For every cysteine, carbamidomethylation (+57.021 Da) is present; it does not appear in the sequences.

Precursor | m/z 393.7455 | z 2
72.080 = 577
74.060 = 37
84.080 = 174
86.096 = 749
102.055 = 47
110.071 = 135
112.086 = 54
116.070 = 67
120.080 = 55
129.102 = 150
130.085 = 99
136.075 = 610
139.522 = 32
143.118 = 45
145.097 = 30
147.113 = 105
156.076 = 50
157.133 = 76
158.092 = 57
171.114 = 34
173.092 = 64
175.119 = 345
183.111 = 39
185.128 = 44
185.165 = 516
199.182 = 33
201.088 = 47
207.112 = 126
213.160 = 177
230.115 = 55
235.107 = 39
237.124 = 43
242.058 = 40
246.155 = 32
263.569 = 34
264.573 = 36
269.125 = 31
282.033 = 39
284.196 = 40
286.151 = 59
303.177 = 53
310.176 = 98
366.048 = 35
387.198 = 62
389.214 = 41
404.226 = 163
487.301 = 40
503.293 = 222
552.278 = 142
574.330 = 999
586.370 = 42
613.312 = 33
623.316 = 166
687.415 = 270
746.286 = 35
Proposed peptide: VLAVTQR - 99%
Modifications: none
Monoisotopic mass: 785.4759 Da
Mass error: +0.6 ppm
Share of listed intensity explained: 62%
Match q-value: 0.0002
Measured neutral mass: 785.476 Da
Ions assigned: 72.080 is immonium V, 74.060 is immonium T, 86.096 is immonium L/I, 112.086 is immonium R-NH3, 143.118 is int. AV-CO, 157.133 is int. LA-CO, 158.092 is y1-NH3, 171.114 is int. AV, 175.119 is y1, 185.128 is int. LA, 185.165 is a2, 213.160 is b2, 230.115 is int. TQ, 284.196 is b3, 286.151 is y2-NH3, 303.177 is y2, 387.198 is y3-NH3, 404.226 is y3, 503.293 is y4, 574.330 is y5, 687.415 is y6

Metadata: Sample origin: Toxoplasma gondii ME49. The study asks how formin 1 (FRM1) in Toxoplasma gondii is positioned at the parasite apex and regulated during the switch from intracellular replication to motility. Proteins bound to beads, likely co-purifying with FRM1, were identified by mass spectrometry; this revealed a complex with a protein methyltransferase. Sample details: strain: ME49; extract: in-gel tryptic digest. The proteins were cleaved with trypsin. For these measurements the instrument was Orbitrap Eclipse.